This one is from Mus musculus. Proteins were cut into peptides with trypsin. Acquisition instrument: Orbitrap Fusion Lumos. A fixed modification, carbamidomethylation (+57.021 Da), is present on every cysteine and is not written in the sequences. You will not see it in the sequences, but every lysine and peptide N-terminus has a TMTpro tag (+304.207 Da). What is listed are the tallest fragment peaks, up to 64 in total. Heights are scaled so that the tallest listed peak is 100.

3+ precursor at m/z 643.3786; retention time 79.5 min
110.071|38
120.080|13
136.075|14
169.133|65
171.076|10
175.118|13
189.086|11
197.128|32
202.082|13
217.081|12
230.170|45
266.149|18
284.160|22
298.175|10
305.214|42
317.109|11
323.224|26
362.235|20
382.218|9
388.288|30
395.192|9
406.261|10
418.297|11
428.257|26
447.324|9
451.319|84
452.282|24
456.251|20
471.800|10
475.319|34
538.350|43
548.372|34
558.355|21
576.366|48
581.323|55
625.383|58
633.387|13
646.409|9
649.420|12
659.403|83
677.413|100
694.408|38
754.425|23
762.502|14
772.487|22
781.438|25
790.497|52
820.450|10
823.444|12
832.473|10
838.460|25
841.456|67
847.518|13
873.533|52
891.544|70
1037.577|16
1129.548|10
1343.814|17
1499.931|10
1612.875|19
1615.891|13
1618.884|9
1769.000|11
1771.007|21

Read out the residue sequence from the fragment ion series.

For the precursor at m/z 643.3786 in charge state 3+, the neutral mass is 1927.114 Da.

y series, read from the C-terminus, starting from water plus a proton (19.018):
y1 451.319: +432.301 = K(+304.21)
y2 538.350: +87.031 = S
y3 625.383: +87.033 = S
y4 754.425: +129.042 = E
y5 841.456: +87.031 = S
y7 1037.577: +196.121 = possibly P + V
Last y ion to MH+: 890.54 = a gap (residues unknown)

Starting from a proton (1.007), the b series reads from the N-terminus:
b1 362.235: +361.228 = G with the terminal +304.21
b2 475.319: +113.084 = L/I
b3 576.366: +101.047 = T
b4 677.413: +101.047 = T
b5 790.497: +113.084 = L/I
b6 891.544: +101.047 = T

These singly charged ions give only part of the sequence: GLTTLT<196.121>SESSK. L is written for L/I.

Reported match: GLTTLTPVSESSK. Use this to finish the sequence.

196.121 Da is PV, whose residues add up to 196.121.
The whole peptide comes to 1927.112 Da, against 1927.114 measured.

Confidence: almost certain, 99%
Assignments:
169.133,int. PV-CO
189.086,int. SE-CO
197.128,int. PV
217.081,int. SE
266.149,int. PVS-H2O
284.160,int. PVS
298.175,int. TPV
305.214,tag ion
362.235,b1
447.324,a2
451.319,y1
475.319,b2
538.350,y2
548.372,a3
558.355,b3-H2O
576.366,b3
625.383,y3
649.420,a4
659.403,b4-H2O
677.413,b4
754.425,y4
762.502,a5
772.487,b5-H2O
790.497,b5
823.444,y5-H2O
841.456,y5
873.533,b6-H2O
891.544,b6
1037.577,y7